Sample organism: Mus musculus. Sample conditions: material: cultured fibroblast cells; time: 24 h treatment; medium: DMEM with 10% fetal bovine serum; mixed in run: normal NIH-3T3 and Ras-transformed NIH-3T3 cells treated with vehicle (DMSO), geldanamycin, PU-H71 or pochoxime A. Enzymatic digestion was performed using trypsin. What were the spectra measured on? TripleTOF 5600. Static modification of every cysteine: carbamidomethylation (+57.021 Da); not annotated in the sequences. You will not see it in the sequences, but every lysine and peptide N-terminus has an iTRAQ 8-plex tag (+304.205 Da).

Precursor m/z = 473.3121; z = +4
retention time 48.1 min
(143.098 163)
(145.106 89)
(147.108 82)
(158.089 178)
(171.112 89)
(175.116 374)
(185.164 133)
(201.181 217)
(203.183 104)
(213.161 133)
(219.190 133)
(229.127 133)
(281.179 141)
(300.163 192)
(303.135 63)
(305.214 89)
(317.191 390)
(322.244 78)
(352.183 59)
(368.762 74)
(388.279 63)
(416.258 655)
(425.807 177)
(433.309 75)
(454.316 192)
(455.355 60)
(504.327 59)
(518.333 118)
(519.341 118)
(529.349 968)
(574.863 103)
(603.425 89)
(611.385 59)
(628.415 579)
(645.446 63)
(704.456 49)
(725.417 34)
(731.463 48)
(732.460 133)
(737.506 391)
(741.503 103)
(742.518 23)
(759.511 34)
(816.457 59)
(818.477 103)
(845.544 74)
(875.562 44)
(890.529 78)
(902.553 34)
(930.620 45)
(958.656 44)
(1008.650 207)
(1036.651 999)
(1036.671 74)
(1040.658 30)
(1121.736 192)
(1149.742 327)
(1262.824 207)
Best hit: KIGEILVLVAAR
Certainty: high, 99%
PTMs: only the fixed ones
Elemental formula: C73[13C]14H156N22[15N]2O21
Precursor mass error: -5.0 ppm
Organism: Mus musculus
Neutral mass: 1889.219 Da
Fragment matches: 171.11 is int. IG; 175.12 is y1; 185.16 is int. LV-CO; 213.16 is int. LV; 229.13 is y2-NH3; 300.16 is y3-NH3; 305.21 is whole tag; 317.19 is y3; 416.26 is y4; 425.81 is b2 2+; 454.32 is b3 2+; 529.35 is y5; 611.39 is y6-NH3; 628.42 is y6; 737.51 is b1; 741.50 is y7; 1036.65 is b4; 1040.66 is y10; 1149.74 is b5; 1262.82 is b6